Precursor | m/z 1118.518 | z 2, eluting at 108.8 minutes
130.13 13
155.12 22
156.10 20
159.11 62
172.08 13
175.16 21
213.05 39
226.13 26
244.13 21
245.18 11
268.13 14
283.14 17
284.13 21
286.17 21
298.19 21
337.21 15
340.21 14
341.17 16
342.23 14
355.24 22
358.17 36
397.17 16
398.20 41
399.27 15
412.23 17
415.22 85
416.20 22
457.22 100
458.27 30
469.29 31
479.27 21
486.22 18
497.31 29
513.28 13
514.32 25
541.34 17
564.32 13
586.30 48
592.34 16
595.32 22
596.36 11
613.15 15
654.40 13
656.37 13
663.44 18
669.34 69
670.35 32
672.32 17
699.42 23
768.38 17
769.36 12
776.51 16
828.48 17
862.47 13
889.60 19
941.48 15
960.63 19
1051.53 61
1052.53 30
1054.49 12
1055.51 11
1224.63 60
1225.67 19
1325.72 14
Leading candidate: NGWGVPGLSWMPGEVPDPFGH (firm, 99%)
Mods: none | Calculated monoisotopic mass: 2235.0208 Da | Backbone bonds with an ion: 11 of 20 | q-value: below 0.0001 | Protein: Peptide deformylase (def, A0QQP8) | Residues: 177-197 | Species: Mycolicibacterium smegmatis | Observed mass: 2235.021 Da
What each peak is:
* 457.22 = y4
* 415.22 = b4
* 669.34 = y6
* 159.11 = immonium W
* 1051.53 = y10
* 398.20 = b4-17
* 213.05 = y2
* 358.17 = b3
* 670.35 = y6 isotope
* 1052.53 = y10 isotope
* 458.27 = y4 isotope
* 497.31 = b5-17
* 514.32 = b5
* 416.20 = b4 isotope
* 155.12 = b2-17
* 156.10 = y1
* 486.22 = a5
* 768.38 = y7
* 341.17 = b3-17
* 397.17 = b4-18
* 399.27 = b4-17 isotope
* 340.21 = b3-18
* 172.08 = b2
* 1054.49 = b10

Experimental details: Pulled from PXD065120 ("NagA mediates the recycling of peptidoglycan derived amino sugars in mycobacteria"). Taxon: Mycolicibacterium smegmatis. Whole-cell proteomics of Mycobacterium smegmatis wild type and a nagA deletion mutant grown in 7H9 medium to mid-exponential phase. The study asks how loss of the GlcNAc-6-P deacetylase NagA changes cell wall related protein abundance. Sample conditions: material: whole cells; medium: Middlebrook 7H9; time: mid-exponential phase (OD600 0.8); genotype: wild type. The proteins were cleaved with trypsin. The instrument was Orbitrap Fusion. Fragment tolerance: 0.5 m/z.